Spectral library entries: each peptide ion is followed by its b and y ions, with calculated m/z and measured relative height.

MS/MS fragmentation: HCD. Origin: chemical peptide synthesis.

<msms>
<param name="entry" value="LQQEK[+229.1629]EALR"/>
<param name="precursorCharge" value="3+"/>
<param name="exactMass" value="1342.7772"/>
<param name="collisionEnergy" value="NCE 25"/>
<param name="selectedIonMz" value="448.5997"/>
<ms2>
  <p productMz="175.1190" intensity="4" ion="y1"/>
  <p productMz="242.1499" intensity="17" ion="b2"/>
  <p productMz="288.2030" intensity="2" ion="y2"/>
  <p productMz="359.2401" intensity="4" ion="y3"/>
  <p productMz="370.2085" intensity="2" ion="b3"/>
  <p productMz="423.2740" intensity="10" ion="y5 2+"/>
  <p productMz="487.7953" intensity="17" ion="y6 2+"/>
  <p productMz="551.8245" intensity="100" ion="y7 2+"/>
  <p productMz="615.8538" intensity="17" ion="y8 2+"/>
</ms2>
</msms>

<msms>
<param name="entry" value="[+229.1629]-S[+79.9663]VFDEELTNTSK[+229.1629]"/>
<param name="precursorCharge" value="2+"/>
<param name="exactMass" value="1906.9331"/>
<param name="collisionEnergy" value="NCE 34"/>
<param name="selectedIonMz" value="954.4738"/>
<ms2>
  <p productMz="376.2757" intensity="100" ion="y1"/>
  <p productMz="397.1686" intensity="62" ion="b1"/>
  <p productMz="463.3078" intensity="71" ion="y2"/>
  <p productMz="564.3555" intensity="60" ion="y3"/>
  <p productMz="643.3054" intensity="14" ion="b3"/>
  <p productMz="678.3984" intensity="96" ion="y4"/>
  <p productMz="758.3323" intensity="26" ion="b4"/>
  <p productMz="779.4460" intensity="70" ion="y5"/>
  <p productMz="887.3749" intensity="5" ion="b5"/>
  <p productMz="892.5301" intensity="45" ion="y6"/>
  <p productMz="1016.4175" intensity="11" ion="b6"/>
  <p productMz="1021.5727" intensity="29" ion="y7"/>
  <p productMz="1150.6154" intensity="51" ion="y8"/>
  <p productMz="1265.6422" intensity="24" ion="y9"/>
  <p productMz="1412.7107" intensity="25" ion="y10"/>
  <p productMz="1511.7791" intensity="11" ion="y11"/>
</ms2>
</msms>

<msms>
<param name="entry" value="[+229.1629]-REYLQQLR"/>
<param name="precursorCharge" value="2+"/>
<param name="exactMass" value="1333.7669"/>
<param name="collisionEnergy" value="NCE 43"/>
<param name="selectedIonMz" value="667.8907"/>
<ms2>
  <p productMz="175.1190" intensity="100" ion="y1"/>
  <p productMz="288.2030" intensity="10" ion="y2"/>
  <p productMz="386.2713" intensity="19" ion="b1"/>
  <p productMz="396.2343" intensity="7" ion="b4 2+"/>
  <p productMz="416.2616" intensity="3" ion="y3"/>
  <p productMz="460.2636" intensity="28" ion="b5 2+"/>
  <p productMz="515.3139" intensity="7" ion="b2"/>
  <p productMz="524.2928" intensity="20" ion="b6 2+"/>
  <p productMz="544.3202" intensity="7" ion="y4"/>
  <p productMz="657.4042" intensity="8" ion="y5"/>
  <p productMz="678.3773" intensity="6" ion="b3"/>
  <p productMz="791.4613" intensity="12" ion="b4"/>
  <p productMz="820.4676" intensity="19" ion="y6"/>
  <p productMz="919.5199" intensity="15" ion="b5"/>
  <p productMz="949.5101" intensity="20" ion="y7"/>
  <p productMz="1047.5785" intensity="8" ion="b6"/>
</ms2>
</msms>

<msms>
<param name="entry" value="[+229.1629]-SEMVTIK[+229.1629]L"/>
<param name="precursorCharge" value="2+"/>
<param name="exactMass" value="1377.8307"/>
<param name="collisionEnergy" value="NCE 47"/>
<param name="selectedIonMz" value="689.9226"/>
<ms2>
  <p productMz="317.2022" intensity="30" ion="b1"/>
  <p productMz="446.2448" intensity="100" ion="b2"/>
  <p productMz="489.3598" intensity="36" ion="y2"/>
  <p productMz="577.2853" intensity="88" ion="b3"/>
  <p productMz="602.4438" intensity="13" ion="y3"/>
  <p productMz="676.3537" intensity="47" ion="b4"/>
  <p productMz="703.4915" intensity="12" ion="y4"/>
  <p productMz="777.4014" intensity="39" ion="b5"/>
  <p productMz="890.4855" intensity="5" ion="b6"/>
</ms2>
</msms>

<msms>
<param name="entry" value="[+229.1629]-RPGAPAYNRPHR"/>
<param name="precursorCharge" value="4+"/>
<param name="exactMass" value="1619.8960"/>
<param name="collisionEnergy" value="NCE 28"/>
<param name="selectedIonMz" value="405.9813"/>
<ms2>
  <p productMz="175.1190" intensity="66" ion="y1"/>
  <p productMz="193.6393" intensity="14" ion="b1 2+"/>
  <p productMz="205.1190" intensity="5" ion="y3 2+"/>
  <p productMz="270.6764" intensity="3" ion="b3 2+"/>
  <p productMz="306.1950" intensity="11" ion="b4 2+"/>
  <p productMz="312.1779" intensity="6" ion="y2"/>
  <p productMz="337.5141" intensity="32" ion="y8 3+"/>
  <p productMz="386.2713" intensity="5" ion="b1"/>
  <p productMz="390.2399" intensity="35" ion="b6 2+"/>
  <p productMz="404.8982" intensity="25" ion="b9 3+"/>
  <p productMz="409.2306" intensity="39" ion="y3"/>
  <p productMz="412.5513" intensity="8" ion="y11 3+"/>
  <p productMz="421.7226" intensity="8" ion="y6 2+"/>
  <p productMz="437.2491" intensity="3" ion="b10 3+"/>
  <p productMz="457.2412" intensity="17" ion="y7 2+"/>
  <p productMz="471.7716" intensity="14" ion="b7 2+"/>
  <p productMz="482.9354" intensity="100" ion="b11 3+"/>
  <p productMz="505.7676" intensity="54" ion="y8 2+"/>
  <p productMz="528.7930" intensity="11" ion="b8 2+"/>
  <p productMz="541.2861" intensity="5" ion="y9 2+"/>
  <p productMz="569.7969" intensity="7" ion="y10 2+"/>
  <p productMz="618.3232" intensity="13" ion="y11 2+"/>
</ms2>
</msms>

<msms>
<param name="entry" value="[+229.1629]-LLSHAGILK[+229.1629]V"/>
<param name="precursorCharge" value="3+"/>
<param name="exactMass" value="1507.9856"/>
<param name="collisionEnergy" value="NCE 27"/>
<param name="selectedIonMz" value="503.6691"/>
<ms2>
  <p productMz="340.7183" intensity="80" ion="b4 2+"/>
  <p productMz="376.2368" intensity="54" ion="b5 2+"/>
  <p productMz="404.7476" intensity="100" ion="b6 2+"/>
  <p productMz="415.2891" intensity="4" ion="y6 2+"/>
  <p productMz="456.3383" intensity="4" ion="b2"/>
  <p productMz="461.2896" intensity="72" ion="b7 2+"/>
  <p productMz="475.3441" intensity="58" ion="y2"/>
  <p productMz="483.8185" intensity="4" ion="y7 2+"/>
  <p productMz="517.8316" intensity="30" ion="b8 2+"/>
  <p productMz="543.3704" intensity="20" ion="b3"/>
  <p productMz="588.4282" intensity="66" ion="y3"/>
  <p productMz="680.4293" intensity="16" ion="b4"/>
  <p productMz="701.5123" intensity="12" ion="y4"/>
  <p productMz="758.5338" intensity="48" ion="y5"/>
  <p productMz="829.5709" intensity="20" ion="y6"/>
</ms2>
</msms>

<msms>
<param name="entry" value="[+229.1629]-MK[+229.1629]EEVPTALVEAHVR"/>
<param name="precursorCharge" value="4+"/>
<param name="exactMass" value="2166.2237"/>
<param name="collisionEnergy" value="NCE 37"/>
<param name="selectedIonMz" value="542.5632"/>
<ms2>
  <p productMz="175.1190" intensity="20" ion="y1"/>
  <p productMz="206.1268" intensity="7" ion="y3 2+"/>
  <p productMz="241.6453" intensity="5" ion="y4 2+"/>
  <p productMz="274.1874" intensity="9" ion="y2"/>
  <p productMz="306.1666" intensity="3" ion="y5 2+"/>
  <p productMz="355.7008" intensity="9" ion="y6 2+"/>
  <p productMz="359.7379" intensity="2" ion="b2 2+"/>
  <p productMz="361.2107" intensity="2" ion="b1"/>
  <p productMz="411.2463" intensity="16" ion="y3"/>
  <p productMz="412.2429" intensity="7" ion="y7 2+"/>
  <p productMz="424.2592" intensity="10" ion="b3 2+"/>
  <p productMz="482.2834" intensity="45" ion="y4"/>
  <p productMz="488.7805" intensity="83" ion="b4 2+"/>
  <p productMz="546.8116" intensity="2" ion="y10 2+"/>
  <p productMz="586.8411" intensity="13" ion="b6 2+"/>
  <p productMz="611.3260" intensity="88" ion="y5"/>
  <p productMz="637.3649" intensity="78" ion="b7 2+"/>
  <p productMz="672.8835" intensity="100" ion="b8 2+"/>
  <p productMz="710.3944" intensity="61" ion="y6"/>
  <p productMz="729.4255" intensity="31" ion="b9 2+"/>
  <p productMz="778.9598" intensity="2" ion="b10 2+"/>
  <p productMz="823.4785" intensity="18" ion="y7"/>
  <p productMz="843.4810" intensity="3" ion="b11 2+"/>
  <p productMz="894.5156" intensity="10" ion="y8"/>
  <p productMz="976.5538" intensity="5" ion="b4"/>
  <p productMz="995.5632" intensity="6" ion="y9"/>
  <p productMz="1075.6222" intensity="12" ion="b5"/>
  <p productMz="1092.6160" intensity="2" ion="y10"/>
</ms2>
</msms>

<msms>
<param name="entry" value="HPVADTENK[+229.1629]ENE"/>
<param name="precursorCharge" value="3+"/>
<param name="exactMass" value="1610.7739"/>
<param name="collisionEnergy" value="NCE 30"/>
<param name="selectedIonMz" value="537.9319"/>
<ms2>
  <p productMz="148.0604" intensity="62" ion="y1"/>
  <p productMz="235.1190" intensity="68" ion="b2"/>
  <p productMz="262.1034" intensity="44" ion="y2"/>
  <p productMz="520.2514" intensity="62" ion="b5"/>
  <p productMz="611.3249" intensity="100" ion="b9 2+"/>
  <p productMz="621.2991" intensity="77" ion="b6"/>
  <p productMz="675.8462" intensity="91" ion="b10 2+"/>
  <p productMz="732.8677" intensity="26" ion="b11 2+"/>
  <p productMz="750.3417" intensity="42" ion="b7"/>
  <p productMz="862.4468" intensity="26" ion="y5"/>
</ms2>
</msms>

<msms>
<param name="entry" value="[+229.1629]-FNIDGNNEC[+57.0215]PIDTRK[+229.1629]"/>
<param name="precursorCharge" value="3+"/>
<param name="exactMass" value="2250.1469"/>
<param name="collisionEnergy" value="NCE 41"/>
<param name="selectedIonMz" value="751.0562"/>
<ms2>
  <p productMz="266.6920" intensity="6" ion="y2 2+"/>
  <p productMz="317.2159" intensity="100" ion="y3 2+"/>
  <p productMz="374.7294" intensity="2" ion="y4 2+"/>
  <p productMz="376.2757" intensity="58" ion="y1"/>
  <p productMz="377.2386" intensity="37" ion="b1"/>
  <p productMz="431.2714" intensity="2" ion="y5 2+"/>
  <p productMz="479.7978" intensity="12" ion="y6 2+"/>
  <p productMz="491.2816" intensity="81" ion="b2"/>
  <p productMz="532.3768" intensity="3" ion="y2"/>
  <p productMz="559.8131" intensity="12" ion="y7 2+"/>
  <p productMz="604.3656" intensity="28" ion="b3"/>
  <p productMz="633.4245" intensity="66" ion="y3"/>
  <p productMz="681.3559" intensity="2" ion="y9 2+"/>
  <p productMz="719.3926" intensity="65" ion="b4"/>
  <p productMz="748.4515" intensity="5" ion="y4"/>
  <p productMz="766.8881" intensity="10" ion="y11 2+"/>
  <p productMz="776.4140" intensity="21" ion="b5"/>
  <p productMz="824.4016" intensity="4" ion="y12 2+"/>
  <p productMz="861.5355" intensity="2" ion="y5"/>
  <p productMz="880.9435" intensity="2" ion="y13 2+"/>
  <p productMz="890.4570" intensity="30" ion="b6"/>
  <p productMz="938.4465" intensity="3" ion="b14 2+"/>
  <p productMz="958.5883" intensity="20" ion="y6"/>
  <p productMz="1004.4999" intensity="14" ion="b7"/>
  <p productMz="1118.6189" intensity="7" ion="y7"/>
  <p productMz="1133.5425" intensity="11" ion="b8"/>
  <p productMz="1247.6615" intensity="4" ion="y8"/>
  <p productMz="1293.5731" intensity="3" ion="b9"/>
  <p productMz="1532.7688" intensity="5" ion="y11"/>
  <p productMz="1618.7369" intensity="2" ion="b12"/>
  <p productMz="1647.7958" intensity="3" ion="y12"/>
</ms2>
</msms>